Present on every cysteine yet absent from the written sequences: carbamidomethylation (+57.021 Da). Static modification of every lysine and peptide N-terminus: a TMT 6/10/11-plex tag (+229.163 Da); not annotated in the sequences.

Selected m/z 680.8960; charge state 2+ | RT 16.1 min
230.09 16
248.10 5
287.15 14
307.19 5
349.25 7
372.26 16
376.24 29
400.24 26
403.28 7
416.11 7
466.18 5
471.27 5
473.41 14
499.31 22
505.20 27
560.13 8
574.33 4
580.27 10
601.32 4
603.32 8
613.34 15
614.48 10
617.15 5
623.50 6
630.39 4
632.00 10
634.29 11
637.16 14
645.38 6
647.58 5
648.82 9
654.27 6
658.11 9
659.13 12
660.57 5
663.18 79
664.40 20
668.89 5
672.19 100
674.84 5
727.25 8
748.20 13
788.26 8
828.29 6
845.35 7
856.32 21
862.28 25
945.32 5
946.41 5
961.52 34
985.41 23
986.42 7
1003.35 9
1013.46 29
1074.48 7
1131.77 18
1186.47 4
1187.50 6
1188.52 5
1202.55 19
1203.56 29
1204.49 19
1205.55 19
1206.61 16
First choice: GIVNNEEK
Probability: 99%
Precursor error: +0.8 ppm
Bonds covered: 7 of 7
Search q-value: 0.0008
Source protein: Discoidin, CUB and LCCL domain-containing protein 1 (DCBLD1, Q8N8Z6)
Species: Homo sapiens
Measured neutral mass: 1359.777 Da
Order taken from the database: none
Fragment matches: y1 376.24; y2 505.20; y3 634.29; y4 748.20; y5 862.28; y6 961.52; y7 1074.48; b1 287.15; b2 400.24; b3 499.31; b4 613.34; b5 727.25; b6 856.32; b7 985.41; y3-NH3 617.15; y5-NH3 845.35; a2 372.26; a3 471.27; precursor-H2O++ 672.19; b7 isotope 986.42

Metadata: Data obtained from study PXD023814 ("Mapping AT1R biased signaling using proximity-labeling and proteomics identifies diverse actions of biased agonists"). Sample: Homo sapiens. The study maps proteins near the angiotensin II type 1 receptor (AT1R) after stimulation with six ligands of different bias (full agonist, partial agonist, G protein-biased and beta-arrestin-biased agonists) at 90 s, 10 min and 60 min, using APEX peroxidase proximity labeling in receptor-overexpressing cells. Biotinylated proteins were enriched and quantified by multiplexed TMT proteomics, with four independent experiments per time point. Experimental condition: material: cells (streptavidin-enriched proximity-labeled proteins); genotype: doxycycline-inducible AT1R-APEX overexpression; extract: biotin-streptavidin enrichment; method: TMT multiplexed labeling, Orbitrap. Enzyme: trypsin. Fragmentation mode: CID. The fragment scans are low resolution (about ±0.5 m/z).